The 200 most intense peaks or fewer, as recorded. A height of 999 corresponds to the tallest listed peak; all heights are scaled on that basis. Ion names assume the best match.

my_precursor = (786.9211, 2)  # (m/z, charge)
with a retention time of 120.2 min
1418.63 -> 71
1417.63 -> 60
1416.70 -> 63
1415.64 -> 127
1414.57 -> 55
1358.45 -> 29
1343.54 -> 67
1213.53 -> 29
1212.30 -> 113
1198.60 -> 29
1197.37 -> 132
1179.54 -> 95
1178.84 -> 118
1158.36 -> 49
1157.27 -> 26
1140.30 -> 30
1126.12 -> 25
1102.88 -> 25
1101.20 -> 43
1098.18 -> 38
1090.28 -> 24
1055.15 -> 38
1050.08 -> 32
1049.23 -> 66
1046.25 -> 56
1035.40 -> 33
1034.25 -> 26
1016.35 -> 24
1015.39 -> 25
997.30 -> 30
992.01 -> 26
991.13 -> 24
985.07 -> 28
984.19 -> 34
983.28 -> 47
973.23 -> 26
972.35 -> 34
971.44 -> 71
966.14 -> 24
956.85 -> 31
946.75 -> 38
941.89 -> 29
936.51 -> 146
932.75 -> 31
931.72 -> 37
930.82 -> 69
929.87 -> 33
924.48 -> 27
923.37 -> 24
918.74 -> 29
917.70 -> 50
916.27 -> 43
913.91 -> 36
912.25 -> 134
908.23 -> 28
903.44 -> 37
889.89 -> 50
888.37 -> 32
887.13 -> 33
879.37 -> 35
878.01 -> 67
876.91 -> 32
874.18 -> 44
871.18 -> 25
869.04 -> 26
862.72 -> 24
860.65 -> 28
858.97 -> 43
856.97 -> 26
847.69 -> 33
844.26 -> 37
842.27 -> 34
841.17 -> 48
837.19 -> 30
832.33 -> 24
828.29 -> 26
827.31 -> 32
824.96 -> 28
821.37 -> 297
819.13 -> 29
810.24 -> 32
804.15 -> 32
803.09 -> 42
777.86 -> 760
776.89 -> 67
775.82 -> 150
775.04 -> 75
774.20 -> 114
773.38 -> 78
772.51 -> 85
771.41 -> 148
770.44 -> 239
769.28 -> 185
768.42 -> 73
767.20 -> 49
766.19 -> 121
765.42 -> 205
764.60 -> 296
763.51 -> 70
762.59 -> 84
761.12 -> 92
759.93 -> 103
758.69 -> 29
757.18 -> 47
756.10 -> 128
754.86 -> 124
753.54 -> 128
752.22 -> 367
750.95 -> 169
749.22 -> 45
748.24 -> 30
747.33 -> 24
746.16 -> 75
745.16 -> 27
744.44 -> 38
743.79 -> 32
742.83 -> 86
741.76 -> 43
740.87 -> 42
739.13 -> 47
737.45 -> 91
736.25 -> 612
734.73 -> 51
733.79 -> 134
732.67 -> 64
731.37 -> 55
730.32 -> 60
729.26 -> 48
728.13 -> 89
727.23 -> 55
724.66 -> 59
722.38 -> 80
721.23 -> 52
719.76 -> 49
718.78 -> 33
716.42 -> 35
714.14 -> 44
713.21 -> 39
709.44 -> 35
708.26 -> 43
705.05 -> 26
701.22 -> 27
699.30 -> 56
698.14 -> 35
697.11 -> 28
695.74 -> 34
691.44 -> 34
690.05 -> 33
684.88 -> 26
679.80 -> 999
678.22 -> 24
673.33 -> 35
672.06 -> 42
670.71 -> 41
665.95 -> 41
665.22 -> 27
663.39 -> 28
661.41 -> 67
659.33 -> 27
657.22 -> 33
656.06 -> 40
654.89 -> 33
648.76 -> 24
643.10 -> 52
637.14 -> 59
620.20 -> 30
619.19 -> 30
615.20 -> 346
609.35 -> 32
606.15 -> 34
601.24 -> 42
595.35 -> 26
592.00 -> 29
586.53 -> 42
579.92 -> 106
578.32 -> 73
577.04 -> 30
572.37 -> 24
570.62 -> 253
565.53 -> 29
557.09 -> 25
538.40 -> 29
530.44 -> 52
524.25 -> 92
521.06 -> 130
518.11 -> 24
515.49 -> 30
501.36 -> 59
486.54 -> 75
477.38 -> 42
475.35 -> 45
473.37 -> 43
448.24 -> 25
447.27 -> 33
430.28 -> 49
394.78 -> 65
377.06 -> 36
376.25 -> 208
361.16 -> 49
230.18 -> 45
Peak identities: y1 +K[TMT6plex] at 376.25, y2 +V at 475.35, y3 +W at 661.41, y4 +C[Carbamidomethyl] at 821.37, y5 +D at 936.51, y7 +YI at 1212.30, b1 +[TMT6plex]-M at 361.16, b2 +Y at 524.25, b4 +ID at 752.22, b5 +C[Carbamidomethyl] at 912.25, b7 +WV at 1197.37, b3-H2O at 619.19, b7-H2O at 1179.54, precursor-H2O++ at 777.86, y1 iso1 at 377.06
Peptide call: [TMT6plex]-MYIDC[Carbamidomethyl]WVK[TMT6plex] [0.99]
Elemental formula: C67[13C]8H115N13[15N]2O17S2 | Calculated monoisotopic mass: 1571.8246 Da | Precursor mass error: +1.9 ppm | Share of listed intensity explained: 18% | Bond coverage: 7 of 7 | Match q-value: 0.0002 | Precursor neutral mass: 1571.828 Da | Residues the ladder does not order: none

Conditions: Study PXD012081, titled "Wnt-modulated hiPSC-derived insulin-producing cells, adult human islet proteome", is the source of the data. The origin of the sample is Homo sapiens. The sample: run type: fraction series; material: hiPSC-derived pancreatic endocrine cells and adult pancreatic islets (mixed in TMT pool); extract: basic pH reversed-phase peptide fraction. The proteins had been digested by trypsin. Spectra from Orbitrap Fusion, fragmentation method CID. Fragment tolerance: 0.5 m/z.